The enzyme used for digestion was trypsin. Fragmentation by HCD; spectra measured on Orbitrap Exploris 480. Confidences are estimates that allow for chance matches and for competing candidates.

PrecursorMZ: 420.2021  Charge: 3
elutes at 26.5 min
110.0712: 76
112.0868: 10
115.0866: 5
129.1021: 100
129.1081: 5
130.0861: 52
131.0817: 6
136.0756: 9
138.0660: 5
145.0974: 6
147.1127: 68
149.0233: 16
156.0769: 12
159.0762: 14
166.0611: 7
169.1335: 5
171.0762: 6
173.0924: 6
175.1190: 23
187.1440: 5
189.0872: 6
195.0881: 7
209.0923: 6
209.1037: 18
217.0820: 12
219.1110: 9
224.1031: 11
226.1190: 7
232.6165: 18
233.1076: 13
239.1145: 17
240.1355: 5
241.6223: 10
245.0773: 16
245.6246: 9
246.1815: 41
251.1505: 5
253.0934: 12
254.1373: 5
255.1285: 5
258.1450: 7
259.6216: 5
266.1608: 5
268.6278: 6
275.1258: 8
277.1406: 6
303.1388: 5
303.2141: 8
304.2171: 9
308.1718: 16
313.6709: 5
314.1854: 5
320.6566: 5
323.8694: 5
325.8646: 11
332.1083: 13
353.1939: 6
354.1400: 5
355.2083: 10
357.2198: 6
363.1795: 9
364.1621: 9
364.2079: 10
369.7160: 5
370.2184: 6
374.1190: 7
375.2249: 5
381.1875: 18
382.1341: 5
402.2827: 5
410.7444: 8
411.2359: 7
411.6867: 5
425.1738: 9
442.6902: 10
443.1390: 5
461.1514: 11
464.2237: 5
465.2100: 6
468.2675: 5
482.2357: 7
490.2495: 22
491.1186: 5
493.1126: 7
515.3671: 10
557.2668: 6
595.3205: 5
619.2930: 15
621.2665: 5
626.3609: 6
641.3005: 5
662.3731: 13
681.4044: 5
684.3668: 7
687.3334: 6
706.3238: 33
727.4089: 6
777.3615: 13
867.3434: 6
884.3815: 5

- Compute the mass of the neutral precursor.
  1257.584 Da; that is (m/z − 1.00728) times 3.

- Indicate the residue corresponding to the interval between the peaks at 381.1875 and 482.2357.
  With a residue mass of 101.0477, threonine (T) matches the gap of 101.0482.

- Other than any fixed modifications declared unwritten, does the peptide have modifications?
  None.

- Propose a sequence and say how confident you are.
  #1 KDHTASEDEVK | very high

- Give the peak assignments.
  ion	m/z
imm(H)	110.0712
y1-H2O	129.1021
y1-NH3	130.0861
int AS-CO	131.0817
int TA-CO	145.0974
y1	147.1127
int AS	159.0762
int TA	173.0924
int SE-CO	189.0872
int SE	217.0820
b2-H2O	226.1190
b4-H2O²⁺	232.6165
b4-NH3²⁺	233.1076
int HT	239.1145
b4²⁺	241.6223
int ED	245.0773
y2	246.1815
int DH	253.0934
b5-NH3²⁺	268.6278
b5²⁺	277.1406
b6²⁺	320.6566
int SED	332.1083
a3	353.1939
int DHT	354.1400
b3-H2O	363.1795
b3-NH3	364.1621
int EDE	374.1190
y3	375.2249
b3	381.1875
b8²⁺	442.6902
int SEDE	461.1514
b4-H2O	464.2237
b4-NH3	465.2100
b4	482.2357
y4	490.2495
y5	619.2930
y6	706.3238
y7	777.3615
b8-NH3	867.3434
b8	884.3815

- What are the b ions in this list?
  b3, b4, b5, b6 and b8.

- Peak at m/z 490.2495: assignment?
  The annotation at m/z 490.2495 is y4, which stands for the last 4 residues (DEVK), charge 1+.

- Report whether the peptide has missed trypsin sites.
  After K1; 1 in total.